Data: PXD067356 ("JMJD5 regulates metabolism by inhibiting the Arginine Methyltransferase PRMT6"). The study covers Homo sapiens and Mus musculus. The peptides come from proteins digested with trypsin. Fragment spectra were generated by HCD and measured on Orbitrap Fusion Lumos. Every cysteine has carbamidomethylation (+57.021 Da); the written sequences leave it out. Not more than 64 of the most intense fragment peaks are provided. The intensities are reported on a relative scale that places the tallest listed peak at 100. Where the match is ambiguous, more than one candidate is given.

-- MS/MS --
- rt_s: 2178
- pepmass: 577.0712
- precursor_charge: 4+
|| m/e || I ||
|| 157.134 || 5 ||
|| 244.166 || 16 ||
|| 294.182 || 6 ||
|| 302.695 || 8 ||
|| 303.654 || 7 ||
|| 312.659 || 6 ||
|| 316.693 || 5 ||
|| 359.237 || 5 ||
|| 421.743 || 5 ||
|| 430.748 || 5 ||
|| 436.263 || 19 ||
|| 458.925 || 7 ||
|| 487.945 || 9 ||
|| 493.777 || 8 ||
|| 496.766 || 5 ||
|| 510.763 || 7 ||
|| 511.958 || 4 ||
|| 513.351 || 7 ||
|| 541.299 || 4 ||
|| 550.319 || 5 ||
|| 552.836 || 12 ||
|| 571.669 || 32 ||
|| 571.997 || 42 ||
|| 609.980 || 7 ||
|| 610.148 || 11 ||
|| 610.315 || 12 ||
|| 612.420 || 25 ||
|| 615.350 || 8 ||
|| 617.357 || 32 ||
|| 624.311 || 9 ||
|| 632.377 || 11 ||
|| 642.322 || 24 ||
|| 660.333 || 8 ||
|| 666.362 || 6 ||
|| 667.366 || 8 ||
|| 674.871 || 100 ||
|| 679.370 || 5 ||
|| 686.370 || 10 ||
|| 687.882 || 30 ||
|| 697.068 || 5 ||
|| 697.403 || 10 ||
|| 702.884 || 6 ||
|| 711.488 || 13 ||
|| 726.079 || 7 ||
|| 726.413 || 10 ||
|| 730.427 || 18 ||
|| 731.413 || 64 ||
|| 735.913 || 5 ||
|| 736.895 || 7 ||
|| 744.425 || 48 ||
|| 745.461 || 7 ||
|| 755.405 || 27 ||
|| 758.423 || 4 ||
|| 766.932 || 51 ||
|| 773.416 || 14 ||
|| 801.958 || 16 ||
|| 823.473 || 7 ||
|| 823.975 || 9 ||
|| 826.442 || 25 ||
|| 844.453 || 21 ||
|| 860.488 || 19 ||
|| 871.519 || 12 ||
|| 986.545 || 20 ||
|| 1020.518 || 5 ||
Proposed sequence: ESVRTSLALDESLFRGRQIK
Est. probability: 0.90
Elemental formula: C99H169N31O32 | Error: +0.3 ppm | Intensity explained: 46% | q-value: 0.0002 | Observed mass: 2304.256 Da
Assigned peaks: y9++ at 552.836 | y10++ at 617.357 | y11++ at 674.871 | y12++ at 731.413 | y12+++ at 487.945 | y13++ at 766.932 | y14++ at 823.473 | y18+++ at 697.068 | y19+++ at 726.079 | b6+ at 660.333 | b7+ at 773.416 | b8+ at 844.453 | y11-NH3++ at 666.362 | y13-NH3++ at 758.423 | b6-H2O+ at 642.322 | b7-H2O+ at 755.405 | b8-H2O+ at 826.442 | y18+++ isotope at 697.403 | y19+++ isotope at 726.413 | y14++ isotope at 823.975